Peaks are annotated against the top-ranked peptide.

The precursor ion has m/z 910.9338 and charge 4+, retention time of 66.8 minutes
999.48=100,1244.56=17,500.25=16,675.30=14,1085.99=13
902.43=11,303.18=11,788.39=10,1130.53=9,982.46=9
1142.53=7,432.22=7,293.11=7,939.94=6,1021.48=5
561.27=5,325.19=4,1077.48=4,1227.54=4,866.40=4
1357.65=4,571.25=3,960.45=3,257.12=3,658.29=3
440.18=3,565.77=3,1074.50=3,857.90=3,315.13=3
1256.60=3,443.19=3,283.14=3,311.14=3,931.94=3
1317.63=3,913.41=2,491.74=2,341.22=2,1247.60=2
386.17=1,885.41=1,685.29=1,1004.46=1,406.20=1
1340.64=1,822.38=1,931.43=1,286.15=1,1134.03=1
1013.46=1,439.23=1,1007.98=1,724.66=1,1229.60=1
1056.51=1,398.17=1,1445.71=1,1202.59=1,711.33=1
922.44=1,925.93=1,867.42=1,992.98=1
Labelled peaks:
303.18 → y2
432.22 → y3
561.27 → y4
675.30 → y5
788.39 → y6
902.43 → y7
999.48 → y8
500.25 → y8^2
1130.53 → y9
565.77 → y9^2
1244.56 → y10
1357.65 → y11
315.13 → b3
443.19 → b4
571.25 → b5
685.29 → b6
960.45 → b8
1074.50 → b9
1202.59 → b10
1317.63 → b11
866.40 → b15^2
939.94 → b16^2
1021.48 → b17^2
1085.99 → b18^2
1142.53 → b19^2
286.15 → y2-NH3
658.29 → y5-NH3
885.41 → y7-NH3
982.46 → y8-NH3
491.74 → y8-NH3^2
1227.54 → y10-NH3
1340.64 → y11-NH3
822.38 → b14-NH3^2
857.90 → b15-NH3^2
931.43 → b16-NH3^2
1077.48 → b18-NH3^2
1134.03 → b19-NH3^2
1247.60 → b21-NH3^2
257.12 → internal QQ
283.14 → internal FY-CO
293.11 → internal YE
311.14 → internal FY
325.19 → internal PNL
341.22 → internal ILN
440.18 → internal FYE
931.94 → b16-NH3^2 13C
Call: [Carbamidomethyl]-ADAQQNKFNKDQQSAFYEILNMPNLNEEQR (65%) / another sequence or form (35%)
Measured neutral mass: 3639.706 Da

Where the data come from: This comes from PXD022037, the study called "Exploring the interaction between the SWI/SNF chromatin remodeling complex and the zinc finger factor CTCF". Species sampled: Homo sapiens. Recorded for this sample: strain: WiT49; material: cell lysate immunoprecipitate; genotype: CTCF overexpression; treatment: anti-CTCF immunoprecipitation; lysate pretreatment: Benzonase. Proteolysis was carried out with trypsin. The mass spectrometer used was Q Exactive HF, with HCD as the fragmentation method.